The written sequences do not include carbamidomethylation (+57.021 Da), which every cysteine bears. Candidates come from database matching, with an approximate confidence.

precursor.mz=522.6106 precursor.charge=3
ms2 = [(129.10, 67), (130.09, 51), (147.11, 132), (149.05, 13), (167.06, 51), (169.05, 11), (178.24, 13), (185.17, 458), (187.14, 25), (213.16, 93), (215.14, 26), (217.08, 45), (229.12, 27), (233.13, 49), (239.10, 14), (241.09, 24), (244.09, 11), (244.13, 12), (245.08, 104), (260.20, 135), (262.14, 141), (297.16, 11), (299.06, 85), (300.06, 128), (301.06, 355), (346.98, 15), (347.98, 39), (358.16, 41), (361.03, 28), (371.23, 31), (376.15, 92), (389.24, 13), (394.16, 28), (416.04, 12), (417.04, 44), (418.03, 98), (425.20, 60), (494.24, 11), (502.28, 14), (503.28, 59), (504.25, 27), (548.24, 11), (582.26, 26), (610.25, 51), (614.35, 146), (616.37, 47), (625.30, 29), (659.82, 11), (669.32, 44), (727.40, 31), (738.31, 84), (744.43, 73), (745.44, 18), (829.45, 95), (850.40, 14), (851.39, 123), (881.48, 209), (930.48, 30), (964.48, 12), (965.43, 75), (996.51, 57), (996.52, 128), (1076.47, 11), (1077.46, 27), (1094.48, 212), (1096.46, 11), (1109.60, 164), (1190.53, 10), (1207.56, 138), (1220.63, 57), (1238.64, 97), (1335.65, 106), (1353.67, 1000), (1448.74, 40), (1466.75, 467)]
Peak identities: y1-H2O+ = 129.10; y1-NH3+ = 130.09; y1+ = 147.11; a2+ = 185.17; b2+ = 213.16; internal DE-CO = 217.08; internal ID = 229.12; internal NE = 244.09; internal DE = 245.08; y2+ = 260.20; internal IDE = 358.16; y3-H2O+ = 371.23; y3+ = 389.24; internal LN(deam)HQ = 494.24; y4+ = 503.28; y5+ = 616.37; y6-NH3+ = 727.40; y6+ = 744.43; y7+ = 881.48; y8+ = 996.51; y9+ = 1109.60; y10-H2O+ = 1220.63; y10+ = 1238.64; y11-H2O+ = 1335.65; y11+ = 1353.67; y12-H2O+ = 1448.74; y12+ = 1466.75
Best candidate: VIDELN(deam)HQINELK (0.99)
Mods: deamidation on N6; Theoretical neutral mass: 1564.8097 Da; Intensity explained: 57%; Cleavages seen: 12 of 12; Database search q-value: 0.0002; Order not fixed by the main ion series: none

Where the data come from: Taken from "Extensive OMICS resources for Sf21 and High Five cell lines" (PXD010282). The study's record names Spodoptera frugiperda and Trichoplusia ni. Recorded for this sample: strain: High Five; material: cells; extract: tryptic peptides, high pH reversed-phase prefractionated; method: MaxQuant Andromeda peak list, HCD FTMS. Protein cleavage by trypsin. Fragments with a clear isotope pattern were recalculated as singly charged ions.